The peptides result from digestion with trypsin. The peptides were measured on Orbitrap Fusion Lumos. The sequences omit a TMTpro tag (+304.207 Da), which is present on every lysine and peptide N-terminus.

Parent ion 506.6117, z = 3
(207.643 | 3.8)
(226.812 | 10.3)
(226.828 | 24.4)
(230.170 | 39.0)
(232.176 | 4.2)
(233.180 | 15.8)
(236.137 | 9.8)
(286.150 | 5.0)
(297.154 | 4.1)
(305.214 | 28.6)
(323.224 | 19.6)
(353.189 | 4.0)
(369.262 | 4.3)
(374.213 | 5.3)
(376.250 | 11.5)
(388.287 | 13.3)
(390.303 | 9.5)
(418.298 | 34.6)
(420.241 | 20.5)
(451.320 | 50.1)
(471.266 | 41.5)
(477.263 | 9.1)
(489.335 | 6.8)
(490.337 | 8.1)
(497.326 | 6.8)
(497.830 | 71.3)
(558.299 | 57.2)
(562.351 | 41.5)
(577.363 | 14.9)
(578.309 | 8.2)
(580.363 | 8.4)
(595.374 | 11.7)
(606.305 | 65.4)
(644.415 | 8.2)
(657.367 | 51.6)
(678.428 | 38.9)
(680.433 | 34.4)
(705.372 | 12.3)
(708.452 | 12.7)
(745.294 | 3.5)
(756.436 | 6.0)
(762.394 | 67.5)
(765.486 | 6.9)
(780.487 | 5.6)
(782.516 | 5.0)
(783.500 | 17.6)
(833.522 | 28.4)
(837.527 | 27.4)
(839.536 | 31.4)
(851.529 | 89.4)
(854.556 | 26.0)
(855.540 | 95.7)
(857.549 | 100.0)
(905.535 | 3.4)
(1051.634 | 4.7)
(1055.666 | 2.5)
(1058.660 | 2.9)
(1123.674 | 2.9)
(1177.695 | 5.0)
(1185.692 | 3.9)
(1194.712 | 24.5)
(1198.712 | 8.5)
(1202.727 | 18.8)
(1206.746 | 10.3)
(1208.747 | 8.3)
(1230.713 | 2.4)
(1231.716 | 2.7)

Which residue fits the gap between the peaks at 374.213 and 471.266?
A gap of 97.053 fits proline (P), residue mass 97.053.

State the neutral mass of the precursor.
1516.813 Da = 3 × (m/z − 1.00728).

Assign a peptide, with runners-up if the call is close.
* N(+0.98)GEVGVVSPAQR (confidence 99%)

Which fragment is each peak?
374.213: y3; 471.266: y4; 236.137: y4(2+); 558.299: y5; 657.367: y6; 756.436: y7; 420.241: b1; 477.263: b2; 606.305: b3; 705.372: b4; 762.394: b5; 286.150: y2-17; 578.309: a3; 297.154: int. PAQ; 305.214: tag ion

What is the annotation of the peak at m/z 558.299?
m/z 558.299 is due to y5, that is, the last 5 residues (SPAQR), charge 1+.

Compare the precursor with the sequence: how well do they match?
Theoretical m/z 506.6129; mass error -2.5 ppm.

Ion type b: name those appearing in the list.
b1, b2, b3, b4 and b5.